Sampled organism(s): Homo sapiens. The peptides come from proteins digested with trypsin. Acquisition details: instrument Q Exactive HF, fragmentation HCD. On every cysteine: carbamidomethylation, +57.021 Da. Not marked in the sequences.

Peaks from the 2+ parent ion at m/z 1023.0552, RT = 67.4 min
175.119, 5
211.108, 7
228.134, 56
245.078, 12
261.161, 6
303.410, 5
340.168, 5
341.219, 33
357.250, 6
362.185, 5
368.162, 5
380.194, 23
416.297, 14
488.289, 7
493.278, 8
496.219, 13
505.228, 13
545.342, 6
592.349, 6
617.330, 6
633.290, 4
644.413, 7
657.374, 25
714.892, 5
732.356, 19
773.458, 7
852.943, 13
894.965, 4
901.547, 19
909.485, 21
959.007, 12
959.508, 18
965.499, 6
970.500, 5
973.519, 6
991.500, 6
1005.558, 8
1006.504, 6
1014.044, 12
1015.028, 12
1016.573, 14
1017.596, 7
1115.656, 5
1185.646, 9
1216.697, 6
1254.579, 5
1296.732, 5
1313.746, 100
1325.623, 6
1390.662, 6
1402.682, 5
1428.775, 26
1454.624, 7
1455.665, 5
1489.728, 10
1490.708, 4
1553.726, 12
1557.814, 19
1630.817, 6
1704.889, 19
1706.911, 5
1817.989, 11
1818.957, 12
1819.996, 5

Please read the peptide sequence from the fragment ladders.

The 2+ precursor at m/z 1023.0552 corresponds to a neutral mass of 2044.096 Da.

Series: y; read from: C-terminus; start: water plus a proton (19.018):
y ion 416.297: +397.279 = residues left unassigned
y ion 545.342: +129.045 = E
y ion 644.413: +99.071 = V
y ion 773.458: +129.045 = E
y ion 901.547: +128.089 = K
y ion 1016.573: +115.026 = D
y ion 1115.656: +99.083 = V
y ion 1216.697: +101.041 = T
y ion 1313.746: +97.049 = P
y ion 1428.775: +115.029 = D
y ion 1557.814: +129.039 = E
y ion 1704.889: +147.075 = F
y ion 1817.989: +113.100 = L/I
The whole peptide (MH+) lies 227.11 above the last y ion, matching possibly L/I + N, or Q + V (order not shown)

The b-ion series, read from the N-terminus, with a start of 1.007 (one proton):
b2 228.134: +227.127 = possibly A + R, or L/I + N, or Q + V (order not shown)
b3 341.219: +113.085 = L/I
b4 488.289: +147.070 = F
b5 617.330: +129.041 = E
b6 732.356: +115.026 = D

That gives {227.127}LFEDPTVDKEVE{397.279}; these steps do not settle the rest. L stands for leucine or isoleucine, which have the same mass.

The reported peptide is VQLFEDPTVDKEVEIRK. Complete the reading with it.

227.127 Da is VQ, whose residues add up to 227.127.
397.279 Da is IRK, whose residues add up to 397.280.
Total: 2044.084 Da calculated, 2044.096 Da from the precursor.

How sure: 99%
Explained peaks: y11 1313.746, b2 228.134, b3 341.219, y12 1428.775, y11++ 657.374, y15++ 909.485, y13 1557.814, y14 1704.889, y7 901.547, b6 732.356, y3 416.297, y8 1016.573, LFED internal 505.228, y14++ 852.943, ED internal 245.078, p-H2O++ 1014.044, y15 1817.989, y6 773.458, b4 488.289, b2-NH3 211.108, y5 644.413, LF internal 261.161, y4 545.342, y16++ 973.519, b5 617.330, y10 1216.697, y11-NH3 1296.732, y9 1115.656, y12++ 714.892